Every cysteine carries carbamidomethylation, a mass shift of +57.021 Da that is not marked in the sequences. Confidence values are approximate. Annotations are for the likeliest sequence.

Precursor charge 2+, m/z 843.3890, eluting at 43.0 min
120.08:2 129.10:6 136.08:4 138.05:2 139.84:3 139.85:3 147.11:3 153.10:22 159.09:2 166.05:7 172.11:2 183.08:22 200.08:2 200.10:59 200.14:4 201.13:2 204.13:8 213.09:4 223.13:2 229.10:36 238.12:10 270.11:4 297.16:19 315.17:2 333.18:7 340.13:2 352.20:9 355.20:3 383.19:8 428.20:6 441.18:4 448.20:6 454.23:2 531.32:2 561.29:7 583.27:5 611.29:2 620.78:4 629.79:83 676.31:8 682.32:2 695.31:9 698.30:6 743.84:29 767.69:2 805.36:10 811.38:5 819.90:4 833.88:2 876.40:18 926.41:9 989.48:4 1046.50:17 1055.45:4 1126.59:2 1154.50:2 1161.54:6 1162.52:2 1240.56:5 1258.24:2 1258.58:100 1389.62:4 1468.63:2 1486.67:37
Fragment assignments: 147.11 is y1, 204.13 is y2, 333.18 is y3, 448.20 is y4, 561.29 is y5, 676.31 is y6, 805.36 is y7, 876.40 is y8, 989.48 is y9, 1046.50 is y10, 1258.58 is y12, 629.79 is y12++, 1389.62 is y13, 695.31 is y13++, 1486.67 is y14, 743.84 is y14++, 200.10 is b2, 297.16 is b3, 428.20 is b4, 129.10 is y1-H2O, 315.17 is y3-H2O, 1240.56 is y12-H2O, 620.78 is y12-H2O++, 183.08 is b2-NH3, 172.11 is a2, 213.09 is internal PD, 229.10 is internal PM, 270.11 is internal PDG, 383.19 is internal PDGL, 441.18 is internal PMPD, 454.23 is internal PDGLA, 583.27 is internal PDGLAE, 611.29 is internal PMPDGL
Suggested sequence: AQPMPDGLAEDIDEGK
Probability: 0.99
Modified residues: none; Molecular formula: C70H112N18O28S; Calculated monoisotopic mass: 1684.7614 Da; Cleavages seen: 13 of 15; Protein match: Tr-type G domain-containing protein (PSYICH_LOCUS7220, A0A9P0CXX5); Organism: Psylliodes chrysocephalus; Neutral mass: 1684.763 Da

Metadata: The biological source of the sample is Psylliodes chrysocephalus. Sample details: material: whole body, adult females (pool of 4). The proteins underwent trypsin digestion. Fragmentation was carried out by HCD, with Q Exactive as the instrument.